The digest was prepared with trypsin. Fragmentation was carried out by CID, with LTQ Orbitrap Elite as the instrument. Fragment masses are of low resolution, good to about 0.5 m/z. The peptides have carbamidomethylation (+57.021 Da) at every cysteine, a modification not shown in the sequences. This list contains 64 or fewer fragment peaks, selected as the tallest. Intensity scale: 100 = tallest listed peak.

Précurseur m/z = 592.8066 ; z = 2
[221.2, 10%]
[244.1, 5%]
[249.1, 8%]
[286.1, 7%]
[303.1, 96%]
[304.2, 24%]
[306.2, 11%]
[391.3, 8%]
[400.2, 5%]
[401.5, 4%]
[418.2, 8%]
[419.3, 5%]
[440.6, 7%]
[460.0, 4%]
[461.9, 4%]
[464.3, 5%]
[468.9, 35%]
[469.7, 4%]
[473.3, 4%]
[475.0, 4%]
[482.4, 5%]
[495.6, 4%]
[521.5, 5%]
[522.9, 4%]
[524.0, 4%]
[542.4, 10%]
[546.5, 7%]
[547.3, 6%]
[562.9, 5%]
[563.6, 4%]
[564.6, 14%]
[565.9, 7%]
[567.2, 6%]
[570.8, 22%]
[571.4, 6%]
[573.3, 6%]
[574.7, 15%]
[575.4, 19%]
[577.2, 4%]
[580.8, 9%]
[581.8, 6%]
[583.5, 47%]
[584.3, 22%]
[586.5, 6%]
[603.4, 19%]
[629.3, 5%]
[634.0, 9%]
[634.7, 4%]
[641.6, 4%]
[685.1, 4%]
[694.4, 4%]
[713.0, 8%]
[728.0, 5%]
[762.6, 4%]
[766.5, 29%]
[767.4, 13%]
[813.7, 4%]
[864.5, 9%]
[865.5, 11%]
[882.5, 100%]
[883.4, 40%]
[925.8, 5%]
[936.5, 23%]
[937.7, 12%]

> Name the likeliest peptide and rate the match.
TFGLYGKDQR (confidence 99%)

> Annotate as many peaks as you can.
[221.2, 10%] [a2+]
[244.1, 5%] [none]
[249.1, 8%] [b2+]
[286.1, 7%] [none]
[303.1, 96%] [y2+]
[304.2, 24%] [none]
[306.2, 11%] [b3+]
[391.3, 8%] [a4+]
[400.2, 5%] [y3-H2O+]
[401.5, 4%] [none]
[418.2, 8%] [y3+]
[419.3, 5%] [b4+]
[440.6, 7%] [none]
[460.0, 4%] [none]
[461.9, 4%] [none]
[464.3, 5%] [none]
[468.9, 35%] [y8++]
[469.7, 4%] [none]
[473.3, 4%] [none]
[475.0, 4%] [none]
[482.4, 5%] [none]
[495.6, 4%] [none]
[521.5, 5%] [none]
[522.9, 4%] [none]
[524.0, 4%] [none]
[542.4, 10%] [y9++]
[546.5, 7%] [none]
[547.3, 6%] [none]
[562.9, 5%] [none]
[563.6, 4%] [none]
[564.6, 14%] [none]
[565.9, 7%] [none]
[567.2, 6%] [none]
[570.8, 22%] [none]
[571.4, 6%] [none]
[573.3, 6%] [none]
[574.7, 15%] [none]
[575.4, 19%] [none]
[577.2, 4%] [none]
[580.8, 9%] [none]
[581.8, 6%] [none]
[583.5, 47%] [parent-H2O++]
[584.3, 22%] [none]
[586.5, 6%] [none]
[603.4, 19%] [y5+]
[629.3, 5%] [none]
[634.0, 9%] [none]
[634.7, 4%] [none]
[641.6, 4%] [none]
[685.1, 4%] [none]
[694.4, 4%] [none]
[713.0, 8%] [none]
[728.0, 5%] [none]
[762.6, 4%] [none]
[766.5, 29%] [y6+]
[767.4, 13%] [b7+]
[813.7, 4%] [none]
[864.5, 9%] [b8-H2O+]
[865.5, 11%] [b8-NH3+]
[882.5, 100%] [b8+]
[883.4, 40%] [b8+ iso1]
[925.8, 5%] [none]
[936.5, 23%] [y8+]
[937.7, 12%] [y8+ iso1]

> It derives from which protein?
Glutathione S-transferase P (LOC476006, A0A8C0S631), residues 59 to 68 (not unique: other genes encoding it, 1).

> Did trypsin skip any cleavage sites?
missed=1; after K7.

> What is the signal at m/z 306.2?
The signal at m/z 306.2 corresponds to b3+, namely the first 3 residues (TFG), charge 1+.